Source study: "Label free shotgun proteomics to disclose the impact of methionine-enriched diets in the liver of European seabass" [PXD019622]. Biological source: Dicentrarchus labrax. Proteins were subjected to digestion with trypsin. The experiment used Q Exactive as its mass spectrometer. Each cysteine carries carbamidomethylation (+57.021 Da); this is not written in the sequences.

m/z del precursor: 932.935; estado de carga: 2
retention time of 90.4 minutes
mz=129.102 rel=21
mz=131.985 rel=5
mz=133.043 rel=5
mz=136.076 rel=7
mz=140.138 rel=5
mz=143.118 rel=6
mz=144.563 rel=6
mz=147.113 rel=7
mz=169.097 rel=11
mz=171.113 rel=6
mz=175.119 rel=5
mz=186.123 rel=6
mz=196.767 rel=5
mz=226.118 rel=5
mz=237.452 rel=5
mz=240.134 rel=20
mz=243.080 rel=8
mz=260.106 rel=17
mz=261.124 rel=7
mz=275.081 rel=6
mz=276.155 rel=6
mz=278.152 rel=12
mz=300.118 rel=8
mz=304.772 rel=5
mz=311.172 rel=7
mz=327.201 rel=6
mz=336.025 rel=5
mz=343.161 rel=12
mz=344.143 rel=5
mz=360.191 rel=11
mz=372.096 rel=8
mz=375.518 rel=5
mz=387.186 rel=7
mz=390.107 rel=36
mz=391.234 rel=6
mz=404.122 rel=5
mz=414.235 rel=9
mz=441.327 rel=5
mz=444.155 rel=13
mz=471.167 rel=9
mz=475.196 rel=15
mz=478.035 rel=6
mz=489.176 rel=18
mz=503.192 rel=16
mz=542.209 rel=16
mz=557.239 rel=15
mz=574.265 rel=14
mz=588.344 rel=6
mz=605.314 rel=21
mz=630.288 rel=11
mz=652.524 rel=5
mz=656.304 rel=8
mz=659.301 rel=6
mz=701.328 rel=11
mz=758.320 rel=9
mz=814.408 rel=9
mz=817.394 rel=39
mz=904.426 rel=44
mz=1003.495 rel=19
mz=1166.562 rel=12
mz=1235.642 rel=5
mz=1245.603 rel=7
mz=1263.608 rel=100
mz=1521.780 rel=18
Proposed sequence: VCGGDLPYVSPDSLEEK
Probability correct: 0.99
Formula: C80H125N19O30S
Matched intensity: 55%
Source protein: Atlastin 3 (atl3, A0A8C4HSX9)
Location: 400-416
Residues the ladder does not order: V1-C2, G3-D5, P11-D12, S13-E15
Fragment annotation:
y1 147.113
y2 276.155
y5 605.314
y7 817.394
y8 904.426
y9 1003.495
y10 1166.562
y11 1263.608
b2 260.106
b5 489.176
y1-H2O 129.102
y3-H2O 387.186
y11-H2O 1245.603
b5-H2O 471.167
int. PY 261.124
int. CGG 275.081
int. SPD 300.118
int. GGDL 343.161
int. PYV 360.191
int. CGGD 390.107
int. PYVSPD 659.301
C(cam) immonium 133.043
Y immonium 136.076